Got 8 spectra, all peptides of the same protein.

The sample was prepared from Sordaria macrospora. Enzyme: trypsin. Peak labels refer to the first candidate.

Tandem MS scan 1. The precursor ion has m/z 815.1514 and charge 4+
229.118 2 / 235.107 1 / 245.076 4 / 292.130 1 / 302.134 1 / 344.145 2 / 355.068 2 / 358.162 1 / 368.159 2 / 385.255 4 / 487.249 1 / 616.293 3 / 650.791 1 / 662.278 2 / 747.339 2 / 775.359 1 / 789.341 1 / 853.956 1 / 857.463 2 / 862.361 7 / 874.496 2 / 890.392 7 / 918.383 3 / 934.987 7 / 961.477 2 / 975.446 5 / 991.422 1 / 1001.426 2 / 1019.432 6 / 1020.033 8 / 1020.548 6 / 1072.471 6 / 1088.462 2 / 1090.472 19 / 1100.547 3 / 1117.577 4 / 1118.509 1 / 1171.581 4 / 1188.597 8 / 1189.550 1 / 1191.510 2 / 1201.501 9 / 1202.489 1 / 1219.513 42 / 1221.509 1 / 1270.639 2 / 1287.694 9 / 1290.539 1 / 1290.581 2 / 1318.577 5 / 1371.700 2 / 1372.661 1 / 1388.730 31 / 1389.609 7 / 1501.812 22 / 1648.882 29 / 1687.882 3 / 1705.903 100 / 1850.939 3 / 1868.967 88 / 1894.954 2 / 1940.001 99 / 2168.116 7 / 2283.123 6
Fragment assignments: 1705.903 y15+ | 1940.001 y17+ | 1868.967 y16+ | 1219.513 b11+ | 1388.730 y12+ | 1648.882 y14+ | 1501.812 y13+ | 1090.472 b10+ | 1201.501 b11-H2O+ | 1020.033 y18++ | 2168.116 y19+ | 862.361 b8+ | 1389.609 b13+ | 934.987 y16++ | 2283.123 y20+ | 1318.577 b12+ | 975.446 b9+ | 245.076 int(DE) | 1171.581 y10-NH3+ | 385.255 y3+ | 1117.577 y9+ | 1100.547 y9-NH3+ | 1850.939 y16-H2O+ | 1687.882 y15-H2O+ | 616.293 b6+ | 344.145 int(DLD) | 874.496 y7+ | 229.118 int(DL) | 1371.700 y12-NH3+ | 747.339 b7+ | 368.159 int(YGF) | 857.463 y7-NH3+ | 1290.581 a12+ | 487.249 b5+ | 235.107 int(AY) | 292.130 int(AYG) | 650.791 b12-H2O++ | 1202.489 b11-NH3+ | 302.134 b3+ | 358.162 int(LDE)
ID: AETGKEMDLDEVAYGFLTVANETMTRPIR
Reliability: 99%

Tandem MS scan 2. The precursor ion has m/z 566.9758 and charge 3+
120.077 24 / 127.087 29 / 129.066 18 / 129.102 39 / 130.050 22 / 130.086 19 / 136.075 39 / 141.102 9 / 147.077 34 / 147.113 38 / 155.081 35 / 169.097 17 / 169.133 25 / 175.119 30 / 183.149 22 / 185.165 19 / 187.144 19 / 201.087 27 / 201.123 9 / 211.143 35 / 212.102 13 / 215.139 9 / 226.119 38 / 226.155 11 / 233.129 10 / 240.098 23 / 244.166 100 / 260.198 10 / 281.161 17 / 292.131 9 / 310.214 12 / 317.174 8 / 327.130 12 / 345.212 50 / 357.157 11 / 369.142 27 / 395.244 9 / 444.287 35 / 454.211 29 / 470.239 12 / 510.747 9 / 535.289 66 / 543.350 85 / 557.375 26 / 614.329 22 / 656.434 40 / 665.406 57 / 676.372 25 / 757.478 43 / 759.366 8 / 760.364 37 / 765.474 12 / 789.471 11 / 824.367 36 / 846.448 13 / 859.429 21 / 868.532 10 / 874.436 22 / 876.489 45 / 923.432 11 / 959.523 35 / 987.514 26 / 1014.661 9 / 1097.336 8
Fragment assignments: 244.166 y2+ | 543.350 y5+ | 345.212 y3+ | 757.478 y7+ | 656.434 y6+ | 129.102 y1-H2O+ | 147.113 y1+ | 226.119 b3+ | 444.287 y4+ | 155.081 b2+ | 127.087 a2+ | 130.086 y1-NH3+ | 470.239 b5+ | 357.157 b4+ | 226.155 y2-H2O+
ID: GPAMLADGTQTIVVTPK
Reliability: 99%

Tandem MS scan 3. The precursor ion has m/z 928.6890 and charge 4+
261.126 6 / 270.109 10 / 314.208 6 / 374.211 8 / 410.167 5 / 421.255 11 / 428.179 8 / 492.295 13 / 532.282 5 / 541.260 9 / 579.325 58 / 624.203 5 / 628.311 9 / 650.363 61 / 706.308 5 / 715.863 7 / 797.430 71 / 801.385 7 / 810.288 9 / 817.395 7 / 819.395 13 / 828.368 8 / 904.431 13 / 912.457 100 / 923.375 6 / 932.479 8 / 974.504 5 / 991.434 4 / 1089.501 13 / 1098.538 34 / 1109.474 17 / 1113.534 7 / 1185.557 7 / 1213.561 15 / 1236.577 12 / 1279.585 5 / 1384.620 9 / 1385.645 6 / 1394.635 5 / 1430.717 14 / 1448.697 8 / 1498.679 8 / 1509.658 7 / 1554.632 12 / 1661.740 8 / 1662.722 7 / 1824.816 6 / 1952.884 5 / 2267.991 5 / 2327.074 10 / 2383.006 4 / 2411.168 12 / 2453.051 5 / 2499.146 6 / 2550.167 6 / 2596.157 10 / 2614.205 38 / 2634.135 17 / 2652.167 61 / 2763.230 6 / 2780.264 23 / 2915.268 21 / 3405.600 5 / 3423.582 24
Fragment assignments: 912.457 y8+ | 797.430 y7+ | 650.363 y6+ | 2652.167 y23+ | 579.325 y5+ | 2614.205 b24+ | 1098.538 y9+ | 2780.264 y24+ | 2915.268 b26+ | 2634.135 y23-H2O+ | 1213.561 y10+ | 492.295 y4+ | 1089.501 y28+++ | 819.395 b8+ | 421.255 y3+ | 2596.157 b24-H2O+ | 270.109 b3-H2O+ | 541.260 b6-H2O+ | 1384.620 y12+ | 374.211 int(LM[+15.9949]I) | 1661.740 y14+ | 932.479 b9+ | 428.179 b5-H2O+ | 1498.679 y13+ | 801.385 b8-H2O+ | 1824.816 y15+ | 2499.146 b23+ | 2763.230 y24-NH3+ | 261.126 int(LM[+15.9949]) | 1952.884 y16+ | 706.308 b7+ | 2267.991 y19+ | 2383.006 y20+
ID: GTESALM[+15.9949]IIKPTADDAEKYYNGNDWDFASAFVR
Reliability: 99%

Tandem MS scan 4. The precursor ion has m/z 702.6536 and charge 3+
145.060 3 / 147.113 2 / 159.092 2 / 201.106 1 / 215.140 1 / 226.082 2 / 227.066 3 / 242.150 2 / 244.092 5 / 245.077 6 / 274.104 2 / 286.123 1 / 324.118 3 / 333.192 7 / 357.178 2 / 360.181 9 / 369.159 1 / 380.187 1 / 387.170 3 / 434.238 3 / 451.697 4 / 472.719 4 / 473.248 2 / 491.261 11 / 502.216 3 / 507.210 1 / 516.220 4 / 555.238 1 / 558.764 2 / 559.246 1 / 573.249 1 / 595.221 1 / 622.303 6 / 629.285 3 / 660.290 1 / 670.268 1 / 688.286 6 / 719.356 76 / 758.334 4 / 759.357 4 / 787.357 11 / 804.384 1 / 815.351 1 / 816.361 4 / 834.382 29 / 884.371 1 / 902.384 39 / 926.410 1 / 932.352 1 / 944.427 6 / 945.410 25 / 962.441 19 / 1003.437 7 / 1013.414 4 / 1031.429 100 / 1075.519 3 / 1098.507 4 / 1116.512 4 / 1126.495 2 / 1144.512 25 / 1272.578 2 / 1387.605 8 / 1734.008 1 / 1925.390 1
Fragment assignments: 1031.429 b9+ | 719.356 y6+ | 902.384 b8+ | 834.382 y7+ | 1144.512 b10+ | 945.410 y8-NH3+ | 962.441 y8+ | 787.357 b7+ | 491.261 y4+ | 360.181 y6++ | 1387.605 b12+ | 333.192 y2+ | 1003.437 a9+ | 944.427 y8-H2O+ | 622.303 y5+ | 688.286 b6+ | 245.077 int(DE) | 244.092 int(QD) | 516.220 b9++ | 1116.512 a10+ | 472.719 y8-H2O++ | 1013.414 b9-H2O+ | 451.697 b8++ | 387.170 int(PMGT) | 145.060 b2+ | 1075.519 y9+ | 227.066 int(DE-H2O) | 434.238 y3+ | 159.092 immonium W | 274.104 b3+ | 1126.495 b10-H2O+ | 357.178 int(IQD) | 473.248 y4-H2O+ | 242.150 int(IQ) | 147.113 y1+ | 1272.578 b11+ | 559.246 b5+ | 884.371 b8-H2O+ | 507.210 b9-H2O++ | 660.290 a6+ | 286.123 int(PMG) | 573.249 int(PMGTW)
ID: SGEEREVDEIQDPMGTWK
Reliability: 99%

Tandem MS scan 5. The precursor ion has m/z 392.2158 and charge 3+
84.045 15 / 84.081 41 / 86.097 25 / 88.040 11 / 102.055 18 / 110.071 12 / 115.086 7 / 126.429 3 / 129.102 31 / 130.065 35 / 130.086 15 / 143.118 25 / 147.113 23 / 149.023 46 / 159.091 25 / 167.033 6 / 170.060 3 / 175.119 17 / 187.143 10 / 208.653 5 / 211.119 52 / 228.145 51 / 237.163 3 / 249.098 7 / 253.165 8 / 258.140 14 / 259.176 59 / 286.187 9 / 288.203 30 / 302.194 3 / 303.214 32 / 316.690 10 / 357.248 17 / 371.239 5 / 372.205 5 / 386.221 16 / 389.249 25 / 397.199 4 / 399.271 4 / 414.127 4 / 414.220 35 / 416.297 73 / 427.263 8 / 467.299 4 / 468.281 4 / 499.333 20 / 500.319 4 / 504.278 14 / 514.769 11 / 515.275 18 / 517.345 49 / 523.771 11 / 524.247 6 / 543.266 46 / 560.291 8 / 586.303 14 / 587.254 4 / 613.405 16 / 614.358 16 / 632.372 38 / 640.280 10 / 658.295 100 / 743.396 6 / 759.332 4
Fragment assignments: 658.295 b5+ | 416.297 y3+ | 259.176 y4++ | 211.119 b2-NH3+ | 228.145 b2+ | 517.345 y4+ | 543.266 b4+ | 84.081 immonium K-NH3 | 632.372 y5+ | 414.220 b3+ | 303.214 y2+ | 129.102 y1-H2O+ | 86.097 immonium L/I | 159.091 immonium W | 147.113 y1+ | 499.333 y4-H2O+ | 102.055 immonium E | 515.275 a4+ | 614.358 y5-H2O+ | 84.045 immonium E-H2O | 130.086 y1-NH3+ | 514.769 b8++ | 88.040 immonium D | 640.280 b5-H2O+ | 316.690 y5++ | 286.187 y2-NH3+ | 208.653 y3++ | 371.239 int(TLR) | 372.205 y6-H2O++ | 587.254 int(RWED) | 399.271 y3-NH3+ | 500.319 y4-NH3+ | 397.199 b3-NH3+
ID: ARWEDTLRK
Reliability: 99%

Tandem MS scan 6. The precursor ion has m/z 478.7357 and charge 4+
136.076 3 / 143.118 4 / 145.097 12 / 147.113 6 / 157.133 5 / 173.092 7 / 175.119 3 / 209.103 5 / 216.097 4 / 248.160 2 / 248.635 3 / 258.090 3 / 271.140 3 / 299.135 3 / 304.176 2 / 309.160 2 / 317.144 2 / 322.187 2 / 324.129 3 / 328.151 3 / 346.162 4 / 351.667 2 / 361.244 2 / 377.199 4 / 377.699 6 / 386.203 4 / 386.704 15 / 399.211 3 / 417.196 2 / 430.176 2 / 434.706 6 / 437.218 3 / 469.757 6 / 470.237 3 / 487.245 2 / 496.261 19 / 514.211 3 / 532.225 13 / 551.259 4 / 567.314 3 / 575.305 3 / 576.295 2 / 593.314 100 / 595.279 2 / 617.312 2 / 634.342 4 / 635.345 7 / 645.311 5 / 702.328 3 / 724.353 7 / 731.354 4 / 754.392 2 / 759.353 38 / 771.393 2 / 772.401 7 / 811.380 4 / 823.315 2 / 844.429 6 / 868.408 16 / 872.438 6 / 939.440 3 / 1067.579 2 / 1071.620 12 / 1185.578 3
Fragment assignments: 593.314 y5+ | 759.353 b8+ | 496.261 y4+ | 868.408 y8+ | 532.225 b5+ | 145.097 int(TA-CO) | 724.353 y6+ | 173.092 int(TA) | 872.438 b9+ | 434.706 y8++ | 209.103 b2+ | 645.311 b6+ | 216.097 int(AGS) | 346.162 b3+ | 731.354 a8+ | 811.380 y7+ | 702.328 b7+ | 175.119 y1+ | 324.129 int(HAD) | 575.305 y5-H2O+ | 514.211 b5-H2O+ | 399.211 y3+ | 939.440 y9+ | 328.151 b3-H2O+ | 248.635 y4++ | 576.295 y5-NH3+ | 617.312 a6+ | 417.196 b4+ | 317.144 int(TAGS) | 487.245 b10++ | 351.667 b7++
ID: AHHADIGGITAGSMPPHSR
Reliability: 99%

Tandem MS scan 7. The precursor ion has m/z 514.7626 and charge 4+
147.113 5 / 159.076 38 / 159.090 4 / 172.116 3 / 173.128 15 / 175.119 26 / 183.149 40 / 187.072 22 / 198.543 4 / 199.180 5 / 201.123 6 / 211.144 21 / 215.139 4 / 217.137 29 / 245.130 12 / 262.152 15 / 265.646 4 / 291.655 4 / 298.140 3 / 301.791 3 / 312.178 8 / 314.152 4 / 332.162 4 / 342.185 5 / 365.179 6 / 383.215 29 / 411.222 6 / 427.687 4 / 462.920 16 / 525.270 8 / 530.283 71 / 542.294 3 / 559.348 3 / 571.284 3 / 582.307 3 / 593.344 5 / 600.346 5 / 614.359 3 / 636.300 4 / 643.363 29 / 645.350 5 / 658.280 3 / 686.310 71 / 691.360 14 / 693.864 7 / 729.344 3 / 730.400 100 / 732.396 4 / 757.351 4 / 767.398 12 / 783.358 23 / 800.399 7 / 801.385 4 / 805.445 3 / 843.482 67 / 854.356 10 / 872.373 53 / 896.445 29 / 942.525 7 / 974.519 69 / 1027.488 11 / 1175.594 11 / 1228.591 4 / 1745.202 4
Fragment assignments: 730.400 y6+ | 530.283 y4+ | 974.519 y8+ | 843.482 y7+ | 872.373 b8+ | 183.149 int(PI-CO) | 159.076 a2+ | 383.215 y3+ | 217.137 int(IM-CO) | 643.363 y5+ | 175.119 y1+ | 187.072 b2+ | 211.144 int(PI) | 173.128 int(LS-CO) | 245.130 int(IM) | 854.356 b8-H2O+ | 312.178 y2+ | 201.123 int(LS) | 342.185 int(PIM) | 314.152 int(MLS-H2O) | 265.646 y4++ | 332.162 int(MLS) | 757.351 b7+ | 427.687 b8-H2O++ | 658.280 b6+
ID: GEGEREVDPIMLSIFAHR
Reliability: 99%

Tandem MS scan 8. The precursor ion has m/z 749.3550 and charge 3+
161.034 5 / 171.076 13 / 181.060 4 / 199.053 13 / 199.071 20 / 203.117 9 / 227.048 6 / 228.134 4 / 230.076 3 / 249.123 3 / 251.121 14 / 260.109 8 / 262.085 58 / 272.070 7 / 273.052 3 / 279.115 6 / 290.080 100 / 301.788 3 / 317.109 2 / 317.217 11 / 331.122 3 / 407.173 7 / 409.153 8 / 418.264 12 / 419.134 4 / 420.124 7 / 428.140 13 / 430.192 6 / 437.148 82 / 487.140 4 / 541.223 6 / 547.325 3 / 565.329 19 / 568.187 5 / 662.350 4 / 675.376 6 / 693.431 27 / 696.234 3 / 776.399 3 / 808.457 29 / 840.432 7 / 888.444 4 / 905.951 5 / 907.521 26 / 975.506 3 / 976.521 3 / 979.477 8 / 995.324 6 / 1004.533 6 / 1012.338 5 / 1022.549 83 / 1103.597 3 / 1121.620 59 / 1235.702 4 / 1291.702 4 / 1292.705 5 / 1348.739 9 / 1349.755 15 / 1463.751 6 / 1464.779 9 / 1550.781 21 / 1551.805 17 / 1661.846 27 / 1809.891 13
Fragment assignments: 290.080 b2+ | 1022.549 y9+ | 437.148 b3+ | 1121.620 y10+ | 262.085 a2+ | 808.457 y7+ | 1661.846 y16-NH3+ | 693.431 y6+ | 907.521 y8+ | 1550.781 y15+ | 565.329 y5+ | 251.121 int(FM-CO) | 1809.891 y17+ | 418.264 y4+ | 317.217 y3+ | 1348.739 y13+ | 409.153 a3+ | 272.070 b2-H2O+ | 407.173 int(FMQ) | 1004.533 y9-H2O+ | 279.115 int(FM) | 995.324 b9-NH3+ | 1463.751 y14+ | 568.187 b4+ | 1012.338 b9+ | 1292.705 y12+ isotope | 228.134 int(GGL) | 1291.702 y12+ | 419.134 b3-H2O+ | 1103.597 y10-H2O+ | 696.234 b5+ | 249.123 int(FT) | 547.325 y5-H2O+ | 230.076 int(DGG) | 331.122 int(QSD) | 317.109 int(SDGG)
ID: C[+57.0215]EFMQSDGGLVDVDKFTGLK
Reliability: 99%

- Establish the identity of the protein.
  5-oxoprolinase (SMACR_03136, A0A8S8ZXX1).

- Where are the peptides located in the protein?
  CEFMQSDGGLVDVDKFTGLK (295-314), AETGKEMDLDEVAYGFLTVANETMTRPIR (467-495), GTESALMIIKPTADDAEKYYNGNDWDFASAFVR (612-644), GPAMLADGTQTIVVTPK (728-744), GEGEREVDPIMLSIFAHR (769-786), AHHADIGGITAGSMPPHSR (896-914), ARWEDTLRK (1275-1283), SGEEREVDEIQDPMGTWK (1333-1350).

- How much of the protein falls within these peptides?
  12% of the protein: 163 of 1364 residues.